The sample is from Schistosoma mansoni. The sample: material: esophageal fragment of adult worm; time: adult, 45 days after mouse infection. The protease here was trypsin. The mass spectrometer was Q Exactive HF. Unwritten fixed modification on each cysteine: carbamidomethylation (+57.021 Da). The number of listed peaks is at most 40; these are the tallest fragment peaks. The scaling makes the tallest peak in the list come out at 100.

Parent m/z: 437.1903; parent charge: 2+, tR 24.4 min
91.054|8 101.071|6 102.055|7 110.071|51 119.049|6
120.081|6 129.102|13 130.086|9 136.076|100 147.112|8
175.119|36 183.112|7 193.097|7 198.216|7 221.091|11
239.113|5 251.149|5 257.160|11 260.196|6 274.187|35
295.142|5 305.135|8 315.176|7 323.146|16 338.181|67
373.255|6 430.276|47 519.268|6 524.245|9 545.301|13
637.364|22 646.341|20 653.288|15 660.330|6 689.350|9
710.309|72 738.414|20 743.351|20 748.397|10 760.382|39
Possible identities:
- YGEADYR (confidence 0.99)
Precursor mass error: -0.5 ppm; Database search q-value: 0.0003; Protein: Neuropeptide-Like Protein (G4VFZ4); Species: Schistosoma mansoni; Residues the ladder does not order: A4-D5
Peak identities: 102.06 [Imm-E] | 136.08 [Imm-Y] | 175.12 [y1] | 193.10 [a2] | 221.09 [b2] | 338.18 [y2] | 524.25 [y4] | 653.29 [y5] | 710.31 [y6]
Probable second peptide in the scan: ANHLTNDDGVVR/3 at m/z 437.55, with 274.19 [y2] | 323.15 [b3] | 373.26 [y3] | 430.28 [y4] | 545.30 [y5] | 660.33 [y6]